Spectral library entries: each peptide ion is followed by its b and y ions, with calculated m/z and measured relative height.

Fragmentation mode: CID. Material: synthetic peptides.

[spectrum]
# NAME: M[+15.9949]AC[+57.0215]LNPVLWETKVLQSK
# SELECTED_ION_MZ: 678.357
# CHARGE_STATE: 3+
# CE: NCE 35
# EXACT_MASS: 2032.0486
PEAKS
(219.080 3) [b2]
(234.145 1) [y2]
(238.147 1) [y4++]
(351.729 1) [y6++]
(362.203 2) [y3]
(379.110 10) [b3]
(402.253 3) [y7++]
(466.774 2) [y8++]
(475.287 4) [y4]
(492.194 3) [b4]
(559.814 4) [y9++]
(574.356 8) [y5]
(606.237 10) [b5]
(616.356 6) [y10++]
(665.890 3) [y11++]
(702.451 2) [y6]
(703.290 2) [b6]
(714.417 41) [y12++]
(730.357 1) [b12++]
(771.438 43) [y13++]
(779.891 1) [b13++]
(802.359 3) [b7]
(803.499 6) [y7]
(827.980 60) [y14++]
(836.433 1) [b14++]
(900.463 3) [b15++]
(907.995 100) [y15++]
(915.443 4) [b8]
(932.541 4) [y8]
(943.514 22) [y16++]
(943.979 22) [b16++]
(1101.522 1) [b9]
(1118.620 4) [y9]
(1230.565 1) [b10]
(1231.704 2) [y10]
(1330.773 1) [y11]
(1331.612 1) [b11]
(1427.826 1) [y12]
(1541.869 1) [y13]
(1654.953 1) [y14]

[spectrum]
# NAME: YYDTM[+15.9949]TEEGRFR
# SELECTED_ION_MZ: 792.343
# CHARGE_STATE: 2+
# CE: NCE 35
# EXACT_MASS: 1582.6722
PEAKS
(322.187 4) [y2]
(327.134 2) [b2]
(442.161 4) [b3]
(447.725 2) [y7++]
(478.288 2) [y3]
(521.243 1) [y8++]
(535.310 16) [y4]
(543.209 4) [b4]
(571.767 100) [y9++]
(629.280 14) [y10++]
(664.353 17) [y5]
(690.244 2) [b5]
(705.288 1) [b11++]
(894.443 2) [y7]
(920.334 2) [b7]
(1041.478 1) [y8]
(1049.377 2) [b8]
(1106.398 1) [b9]
(1142.526 1) [y9]
(1262.499 3) [b10]
(1409.568 5) [b11]
(1420.616 1) [y11]

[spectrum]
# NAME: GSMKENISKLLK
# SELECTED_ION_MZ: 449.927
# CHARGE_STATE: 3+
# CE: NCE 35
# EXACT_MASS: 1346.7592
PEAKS
(145.061 4) [b2]
(147.113 12) [y1]
(187.144 1) [y3++]
(251.192 1) [y4++]
(260.197 9) [y2]
(267.123 1) [b5++]
(276.101 1) [b3]
(294.708 17) [y5++]
(324.145 1) [b6++]
(351.250 8) [y6++]
(373.281 20) [y3]
(380.687 3) [b7++]
(404.196 4) [b4]
(408.271 22) [y7++]
(424.203 6) [b8++]
(472.792 11) [y8++]
(488.250 2) [b9++]
(501.376 20) [y4]
(533.239 7) [b5]
(536.840 51) [y9++]
(544.792 15) [b10++]
(588.408 88) [y5]
(601.334 35) [b11++]
(602.360 100) [y10++]
(645.876 3) [y11++]
(647.282 42) [b6]
(701.492 4) [y6]
(760.366 12) [b7]
(815.535 2) [y7]
(847.398 4) [b8]
(944.578 4) [y8]
(975.493 2) [b9]
(1072.672 1) [y9]
(1088.577 1) [b10]